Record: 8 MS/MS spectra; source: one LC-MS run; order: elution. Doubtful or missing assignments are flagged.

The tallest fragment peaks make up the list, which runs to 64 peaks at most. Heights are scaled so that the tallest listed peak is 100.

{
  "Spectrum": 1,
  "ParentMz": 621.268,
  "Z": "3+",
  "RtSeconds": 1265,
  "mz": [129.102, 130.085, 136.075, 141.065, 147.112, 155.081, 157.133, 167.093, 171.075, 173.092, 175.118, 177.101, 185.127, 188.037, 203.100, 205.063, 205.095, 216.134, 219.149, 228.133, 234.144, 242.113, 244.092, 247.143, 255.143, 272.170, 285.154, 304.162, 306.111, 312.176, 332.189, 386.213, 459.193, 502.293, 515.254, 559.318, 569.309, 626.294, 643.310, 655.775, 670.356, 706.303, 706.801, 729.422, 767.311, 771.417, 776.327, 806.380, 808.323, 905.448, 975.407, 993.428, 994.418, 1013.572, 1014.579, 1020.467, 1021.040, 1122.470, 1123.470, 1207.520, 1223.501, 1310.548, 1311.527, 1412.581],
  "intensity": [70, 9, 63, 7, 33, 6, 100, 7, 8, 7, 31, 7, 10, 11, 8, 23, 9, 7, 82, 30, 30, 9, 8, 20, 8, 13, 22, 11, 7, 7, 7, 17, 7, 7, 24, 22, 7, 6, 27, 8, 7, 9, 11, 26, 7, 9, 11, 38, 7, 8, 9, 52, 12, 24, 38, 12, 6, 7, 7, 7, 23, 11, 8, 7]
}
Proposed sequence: VFGM[Oxidation]TSTEGYDH[Carbamidomethyl]TESK
ID confidence: very low, 35%
Not ruled out: VFGM[Oxidation]TSTEGYD[Carbamidomethyl]HTESK, very low, 20%; VFGM[Oxidation]TSTEGYDHTE[Carbamidomethyl]SK, very low, 15%
Localization is not certain.
Fragment matches (top candidate):
y1: 147.112
y2: 234.144
y8: 993.428
y9: 1122.470
y10: 1223.501
y11: 1310.548
y11++: 655.775
y12++: 706.303
y14++: 808.323
b2: 247.143
b3: 304.162
y1-H2O: 129.102
y1-NH3: 130.085
y2-H2O: 216.134
y3-H2O++: 173.092
y8-H2O: 975.407
y14-CH4SO++: 776.327
a2: 219.149
int(GM[Oxidation]T): 306.111
Imm-Y: 136.075
y12++ 13C: 706.801
y9 13C: 1123.470

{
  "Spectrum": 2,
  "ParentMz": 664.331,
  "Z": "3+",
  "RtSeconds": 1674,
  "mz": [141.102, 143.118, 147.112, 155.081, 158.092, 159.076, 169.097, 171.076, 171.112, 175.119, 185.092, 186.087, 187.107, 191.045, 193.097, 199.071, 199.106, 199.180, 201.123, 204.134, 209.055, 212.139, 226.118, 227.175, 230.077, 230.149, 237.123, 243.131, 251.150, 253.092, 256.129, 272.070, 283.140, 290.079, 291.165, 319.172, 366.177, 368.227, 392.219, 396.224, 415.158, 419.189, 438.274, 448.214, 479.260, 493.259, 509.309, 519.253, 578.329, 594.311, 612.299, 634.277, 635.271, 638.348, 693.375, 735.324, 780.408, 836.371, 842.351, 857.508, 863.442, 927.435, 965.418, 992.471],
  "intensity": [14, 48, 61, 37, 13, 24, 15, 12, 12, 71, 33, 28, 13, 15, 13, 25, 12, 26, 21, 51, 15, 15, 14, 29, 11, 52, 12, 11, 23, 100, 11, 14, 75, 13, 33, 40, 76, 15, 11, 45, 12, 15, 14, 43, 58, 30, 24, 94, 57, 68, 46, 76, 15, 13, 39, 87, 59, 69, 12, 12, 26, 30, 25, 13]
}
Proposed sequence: DHILVGGGQDAM[Oxidation]SVTTTSGK picked at isotope +1
ID confidence: high, 90%
Backbone bonds with an ion: 14 of 19 | Protein match: Serine-threonine kinase receptor-associated protein (PTTT1_LOCUS19441, A0A8J9SUN8)
Fragment matches:
y1: 147.112
y2: 204.134
y3: 291.165
y4: 392.219
y5: 493.259
y6: 594.311
y7: 693.375
y8: 780.408
y9: 927.435
b2: 253.092
b3: 366.177
b4: 479.260
b5: 578.329
b10: 992.471
y2-NH3: 187.107
y9-CH4SO: 863.442

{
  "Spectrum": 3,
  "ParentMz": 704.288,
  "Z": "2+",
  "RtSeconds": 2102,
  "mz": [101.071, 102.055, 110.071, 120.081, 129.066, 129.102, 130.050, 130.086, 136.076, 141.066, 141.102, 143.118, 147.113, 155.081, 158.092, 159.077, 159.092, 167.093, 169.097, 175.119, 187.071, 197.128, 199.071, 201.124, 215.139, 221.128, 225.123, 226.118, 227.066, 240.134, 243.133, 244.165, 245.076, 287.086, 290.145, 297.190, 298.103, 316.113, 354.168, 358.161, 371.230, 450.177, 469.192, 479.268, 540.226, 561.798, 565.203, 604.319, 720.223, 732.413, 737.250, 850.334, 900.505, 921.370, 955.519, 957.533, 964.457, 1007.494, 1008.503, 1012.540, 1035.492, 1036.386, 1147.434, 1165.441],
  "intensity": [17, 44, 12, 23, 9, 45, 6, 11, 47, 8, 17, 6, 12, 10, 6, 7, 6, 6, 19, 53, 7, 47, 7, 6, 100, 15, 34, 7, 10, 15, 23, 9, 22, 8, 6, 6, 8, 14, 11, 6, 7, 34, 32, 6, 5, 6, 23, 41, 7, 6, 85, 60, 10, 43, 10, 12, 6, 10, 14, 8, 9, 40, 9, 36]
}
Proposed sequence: ELEDALD[Carbamidomethyl]DC[Carbamidomethyl]DR
ID confidence: moderate, 75%
Fragment matches:
y1: 175.119
y2: 290.145
y3: 450.177
y4: 565.203
y5: 737.250
y6: 850.334
y7: 921.370
y9: 1165.441
b2: 243.133
y1-NH3: 158.092
y5-NH3: 720.223
y9-H2O: 1147.434
b2-H2O: 225.123
b3-H2O: 354.168
b4-H2O: 469.192
b5-H2O: 540.226
a1: 102.055
a2: 215.139
int(DA-CO): 159.077
int(DA): 187.071
int(ED-H2O): 227.066
int(ED): 245.076
int(EDA-H2O): 298.103
int(EDA): 316.113
int(LED): 358.161

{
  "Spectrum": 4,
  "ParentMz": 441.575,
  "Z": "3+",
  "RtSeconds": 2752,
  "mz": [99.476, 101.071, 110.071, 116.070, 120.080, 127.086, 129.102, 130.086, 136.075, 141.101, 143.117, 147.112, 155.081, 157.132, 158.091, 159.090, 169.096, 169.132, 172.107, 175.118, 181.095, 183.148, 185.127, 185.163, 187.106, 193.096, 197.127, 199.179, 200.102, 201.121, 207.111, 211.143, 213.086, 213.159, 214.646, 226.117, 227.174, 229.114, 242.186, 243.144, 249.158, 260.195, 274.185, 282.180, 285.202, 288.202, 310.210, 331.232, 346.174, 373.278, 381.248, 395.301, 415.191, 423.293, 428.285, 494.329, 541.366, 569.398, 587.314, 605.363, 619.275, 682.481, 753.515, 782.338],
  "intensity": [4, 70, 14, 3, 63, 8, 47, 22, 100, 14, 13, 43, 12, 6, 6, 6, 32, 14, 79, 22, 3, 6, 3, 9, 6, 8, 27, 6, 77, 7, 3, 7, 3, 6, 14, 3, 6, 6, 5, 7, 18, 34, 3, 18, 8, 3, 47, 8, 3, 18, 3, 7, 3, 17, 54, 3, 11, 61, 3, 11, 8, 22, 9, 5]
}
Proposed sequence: NKN[Deamidated]GFGYLPALK
ID confidence: high, 95%
Backbone bonds with an ion: 8 of 11 | Protein match: Early light induced protein (LHL1, B7FNY6)
Fragment matches:
y1: 147.112
y2: 260.195
y3: 331.232
y4: 428.285
y4++: 214.646
y5: 541.366
b2: 243.144
b4: 415.191
b6: 619.275
b7: 782.338
y1-H2O: 129.102
y1-NH3: 130.086
y2-H2O: 242.186
b2-NH3: 226.117
int(LPA): 282.180
Imm-F: 120.080
Imm-Y: 136.075

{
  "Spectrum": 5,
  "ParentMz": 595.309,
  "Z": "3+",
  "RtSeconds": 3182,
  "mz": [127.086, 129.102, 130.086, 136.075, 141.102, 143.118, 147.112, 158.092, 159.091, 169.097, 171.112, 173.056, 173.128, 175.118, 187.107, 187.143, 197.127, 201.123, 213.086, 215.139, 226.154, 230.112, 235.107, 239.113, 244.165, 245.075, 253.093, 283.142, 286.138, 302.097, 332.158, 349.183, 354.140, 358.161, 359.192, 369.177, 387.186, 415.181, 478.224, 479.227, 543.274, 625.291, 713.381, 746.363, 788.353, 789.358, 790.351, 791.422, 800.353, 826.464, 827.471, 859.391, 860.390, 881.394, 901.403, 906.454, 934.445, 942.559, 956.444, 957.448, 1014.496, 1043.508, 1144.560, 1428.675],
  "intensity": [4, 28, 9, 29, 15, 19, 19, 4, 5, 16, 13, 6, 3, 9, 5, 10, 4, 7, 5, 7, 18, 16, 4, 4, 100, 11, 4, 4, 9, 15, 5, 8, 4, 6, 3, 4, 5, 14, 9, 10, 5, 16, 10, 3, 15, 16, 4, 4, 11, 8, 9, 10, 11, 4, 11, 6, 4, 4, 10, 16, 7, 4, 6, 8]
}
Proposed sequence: KAVDELGLPAYFESSR picked at isotope +2
ID confidence: very high, 99%
Backbone bonds with an ion: 9 of 15 | Protein match: Carbamoyl phosphate synthase arginine-specific large chain (PHATRDRAFT_24195, B7GEG8)
Fragment matches:
y1: 175.118
y3: 349.183
y4: 478.224
y5: 625.291
y6: 788.353
y7: 859.391
y8: 956.444
b5: 543.274
b7: 713.381
b8: 826.464
y1-NH3: 158.092
y3-NH3: 332.158
b3-H2O++: 141.102
int(AVD): 286.138
int(DEL): 358.161
int(AVDE): 415.181
int(PAYF): 479.227
Imm-Y: 136.075
y6 13C: 789.358
b8 13C: 827.471
y7 13C: 860.390
y8 13C: 957.448

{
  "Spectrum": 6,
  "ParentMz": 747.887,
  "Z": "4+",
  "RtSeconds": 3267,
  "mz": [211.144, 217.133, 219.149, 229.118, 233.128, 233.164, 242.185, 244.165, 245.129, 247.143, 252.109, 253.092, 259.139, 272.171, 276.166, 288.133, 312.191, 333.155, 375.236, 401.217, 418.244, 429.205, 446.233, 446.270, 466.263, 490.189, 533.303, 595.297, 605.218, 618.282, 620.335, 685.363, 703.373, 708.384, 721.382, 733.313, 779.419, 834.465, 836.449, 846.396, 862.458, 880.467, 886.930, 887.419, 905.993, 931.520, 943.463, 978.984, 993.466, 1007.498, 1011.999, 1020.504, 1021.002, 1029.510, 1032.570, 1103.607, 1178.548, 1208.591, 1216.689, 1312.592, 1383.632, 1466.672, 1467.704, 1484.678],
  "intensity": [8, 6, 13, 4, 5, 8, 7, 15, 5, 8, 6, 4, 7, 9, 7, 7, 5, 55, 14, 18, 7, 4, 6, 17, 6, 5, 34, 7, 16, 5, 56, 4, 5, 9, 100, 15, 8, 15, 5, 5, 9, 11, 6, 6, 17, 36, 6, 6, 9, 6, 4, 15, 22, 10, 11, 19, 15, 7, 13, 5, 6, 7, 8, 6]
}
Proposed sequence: ANFIKPYNDDPFVGH[Carbamidomethyl]LATPITSSAVTR
ID confidence: moderate, 70%
Fragment matches:
y2: 276.166
y3: 375.236
y4: 446.270
y5: 533.303
y6: 620.335
y7: 721.382
y9: 931.520
y9++: 466.263
y10: 1032.570
y11: 1103.607
y12: 1216.689
y17++: 905.993
b3: 333.155
b4: 446.233
b10: 1178.548
b15++: 886.930
b16++: 943.463
b17++: 978.984
b18++: 1029.510
y2-NH3: 259.139
y7-H2O: 703.373
b18-H2O++: 1020.504
a4: 418.244
int(PI): 211.144
int(PF-CO): 217.133
int(FV-CO): 219.149
int(IK): 242.185
int(PF): 245.129
int(FV): 247.143
int(GH[Carbamidomethyl]): 252.109
int(TPI): 312.191
int(PFVG): 401.217
int(PYND): 490.189
int(PFVGH[Carbamidomethyl]): 595.297
int(PYNDD): 605.218
int(PFVGH[Carbamidomethyl]L): 708.384
b18-H2O++ 13C: 1021.002

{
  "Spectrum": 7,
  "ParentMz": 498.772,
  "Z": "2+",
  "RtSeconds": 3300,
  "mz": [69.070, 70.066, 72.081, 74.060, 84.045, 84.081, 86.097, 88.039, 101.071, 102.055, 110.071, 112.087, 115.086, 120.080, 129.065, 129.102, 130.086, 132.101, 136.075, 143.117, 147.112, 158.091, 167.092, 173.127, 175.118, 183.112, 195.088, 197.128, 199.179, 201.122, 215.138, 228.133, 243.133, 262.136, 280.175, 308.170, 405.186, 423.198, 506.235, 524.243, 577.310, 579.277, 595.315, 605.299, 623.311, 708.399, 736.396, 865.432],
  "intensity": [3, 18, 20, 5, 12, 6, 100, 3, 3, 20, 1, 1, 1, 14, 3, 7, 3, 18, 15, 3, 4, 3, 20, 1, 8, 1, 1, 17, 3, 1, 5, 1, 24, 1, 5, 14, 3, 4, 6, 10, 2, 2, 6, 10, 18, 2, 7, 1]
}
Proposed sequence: [Carbamidomethyl]-HLDTVLEI
ID confidence: low, 50%
Not ruled out: H[Carbamidomethyl]LDTVLEI, low, 40%
Localization is not certain.
Protein match: ATP synthase subunit delta, chloroplastic (atpD, A0T0F0)
Fragment matches (top candidate):
y1: 132.101
b1: 195.088
b2: 308.170
b3: 423.198
b4: 524.243
b5: 623.311
b6: 736.396
b7: 865.432
y2-H2O: 243.133
b3-H2O: 405.186
b4-H2O: 506.235
b5-H2O: 605.299
a1: 167.092
a2: 280.175
a5: 595.315
a6: 708.399
int(TV-CO): 173.127
int(TV-H2O): 183.112
int(TV): 201.122
Imm-V: 72.081
Imm-T: 74.060
Imm-E-H2O: 84.045
Imm-L/I: 86.097
Imm-D: 88.039
Imm-E: 102.055
Imm-H: 110.071

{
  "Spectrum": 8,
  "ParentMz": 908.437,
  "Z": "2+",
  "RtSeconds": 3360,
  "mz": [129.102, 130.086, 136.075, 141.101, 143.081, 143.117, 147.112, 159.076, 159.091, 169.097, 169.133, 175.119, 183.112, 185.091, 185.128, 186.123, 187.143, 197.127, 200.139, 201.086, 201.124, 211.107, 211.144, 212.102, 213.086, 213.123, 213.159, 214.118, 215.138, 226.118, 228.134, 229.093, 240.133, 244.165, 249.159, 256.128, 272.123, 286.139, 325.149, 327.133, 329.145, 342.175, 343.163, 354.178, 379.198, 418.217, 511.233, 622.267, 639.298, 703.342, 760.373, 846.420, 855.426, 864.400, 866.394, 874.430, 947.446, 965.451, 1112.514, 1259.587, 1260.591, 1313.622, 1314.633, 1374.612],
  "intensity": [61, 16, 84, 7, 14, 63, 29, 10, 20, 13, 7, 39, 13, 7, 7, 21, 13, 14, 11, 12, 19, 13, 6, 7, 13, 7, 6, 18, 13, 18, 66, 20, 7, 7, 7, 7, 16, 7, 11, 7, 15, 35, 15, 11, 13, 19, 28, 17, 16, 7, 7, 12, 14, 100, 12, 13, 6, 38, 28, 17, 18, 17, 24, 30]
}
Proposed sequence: LNNVDFFTPQQGC[Carbamidomethyl]FK picked at isotope +1
ID confidence: very high, 99%
Backbone bonds with an ion: 10 of 14 | Protein match: Type III pantothenate kinase (PHATRDRAFT_50570, B7GEI7)
Fragment matches:
y1: 147.112
y4: 511.233
y5: 639.298
y7: 864.400
y8: 965.451
y9: 1112.514
y10: 1259.587
y11: 1374.612
b2: 228.134
b3: 342.175
b6: 703.342
y1-H2O: 129.102
y1-NH3: 130.086
y5-NH3: 622.267
y8-H2O: 947.446
b2-NH3: 211.107
b3-NH3: 325.149
a2: 200.139
int(NVD): 329.145
int(PQQ): 354.178
y10 13C: 1260.591

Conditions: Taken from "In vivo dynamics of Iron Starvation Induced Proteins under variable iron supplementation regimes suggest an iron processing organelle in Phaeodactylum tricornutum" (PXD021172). The sample material stems from Phaeodactylum tricornutum. The sample: material: cells. Protease: trypsin. Acquired on Q Exactive Plus.